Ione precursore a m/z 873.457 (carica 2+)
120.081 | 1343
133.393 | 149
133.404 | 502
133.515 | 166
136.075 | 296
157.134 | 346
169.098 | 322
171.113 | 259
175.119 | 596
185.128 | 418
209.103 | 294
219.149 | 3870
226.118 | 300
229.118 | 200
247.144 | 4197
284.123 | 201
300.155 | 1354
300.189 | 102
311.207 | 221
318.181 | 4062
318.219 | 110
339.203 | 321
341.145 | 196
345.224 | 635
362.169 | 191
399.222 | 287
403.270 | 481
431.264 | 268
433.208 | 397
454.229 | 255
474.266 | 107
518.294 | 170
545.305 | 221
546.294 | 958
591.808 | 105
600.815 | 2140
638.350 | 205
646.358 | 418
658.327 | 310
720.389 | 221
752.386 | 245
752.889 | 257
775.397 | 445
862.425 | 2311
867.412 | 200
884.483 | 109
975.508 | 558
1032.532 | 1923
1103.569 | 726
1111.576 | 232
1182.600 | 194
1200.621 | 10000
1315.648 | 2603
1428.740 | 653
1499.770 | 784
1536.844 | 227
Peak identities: 175.119: y1 +R, 345.224: y3 +GI, 474.266: y4 +E, 545.305: y5 +A, 646.358: y6 +T, 775.397: y7 +E, 862.425: y8 +S, 975.508: y9 +I, 1032.532: y10 +G, 1103.569: y11 +A, 1200.621: y12 +P, 600.815: y12^2, 1315.648: y13 +D, 658.327: y13^2, 1428.740: y14 +L, 1499.770: y15 +A, 247.144: b2 +FV, 318.181: b3 +A, 431.264: b4 +L, 546.294: b5 +D, 884.483: b9, 1182.600: y12-H2O, 591.808: y12-H2O^2, 219.149: a2, 403.270: a4, 518.294: a5, 157.134: internal AL-CO, 169.098: internal PA, 171.113: internal VA, 185.128: internal AL, 226.118: internal PAG, 229.118: internal LD, 284.123: internal DPA, 300.155: internal ALD, 339.203: internal PAGI, 341.145: internal DPAG, 399.222: internal VALD, 120.081: Imm-F
Candidate sequences:
  FVALDPAGISETAEGIR, 99%
Modifications: none
Intensity explained: 91%
Backbone bonds with an ion: 14 of 16
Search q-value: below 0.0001
Taxon: Paracoccus denitrificans
Order taken from the database: F1-V2, G15-I16

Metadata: Organism(s): Paracoccus denitrificans SD1. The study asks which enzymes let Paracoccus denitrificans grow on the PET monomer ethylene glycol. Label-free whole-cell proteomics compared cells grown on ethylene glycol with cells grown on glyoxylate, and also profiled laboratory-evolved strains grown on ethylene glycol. Experimental condition: material: cells. Digestion protease: trypsin. Instrument: Orbitrap Exploris 480; fragmentation: HCD.